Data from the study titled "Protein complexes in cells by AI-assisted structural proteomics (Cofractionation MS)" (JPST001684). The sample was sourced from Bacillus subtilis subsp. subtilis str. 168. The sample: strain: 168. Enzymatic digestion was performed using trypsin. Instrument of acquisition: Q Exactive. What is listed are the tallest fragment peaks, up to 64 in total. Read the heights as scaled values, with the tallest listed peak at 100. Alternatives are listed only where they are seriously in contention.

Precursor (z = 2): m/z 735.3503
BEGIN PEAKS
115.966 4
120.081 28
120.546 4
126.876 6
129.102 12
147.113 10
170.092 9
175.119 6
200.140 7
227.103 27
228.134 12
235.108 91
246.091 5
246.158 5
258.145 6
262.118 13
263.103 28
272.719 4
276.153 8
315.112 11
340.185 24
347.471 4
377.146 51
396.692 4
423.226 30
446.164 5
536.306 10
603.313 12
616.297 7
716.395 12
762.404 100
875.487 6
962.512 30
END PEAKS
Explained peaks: y1 +K = 147.113, y2 +E = 276.153, y3 +F = 423.226, y4 +I = 536.306, y6 +PE = 762.404, y7 +I = 875.487, y8 +S = 962.512, b2 +DF = 263.103, b3 +N = 377.146, y1-H2O = 129.102, y2-H2O = 258.145, a2 = 235.108, internal-PE = 227.103, internal-NM = 246.091, internal-FN = 262.118, internal-IPE = 340.185, internal-PEIFE = 616.297, immonium F = 120.081
Leading candidate: DFNMSIPEIFEK
Conf.: 99%
Lower-ranked matches: none
Calculated mass: 1468.6908 Da | Explained intensity: 82% | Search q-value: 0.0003 | Protein match: Shikimate kinase (aroK, P37944) | Organism: Bacillus subtilis | Measured neutral mass: 1468.686 Da | Order taken from the database: D1-F2, P7-E8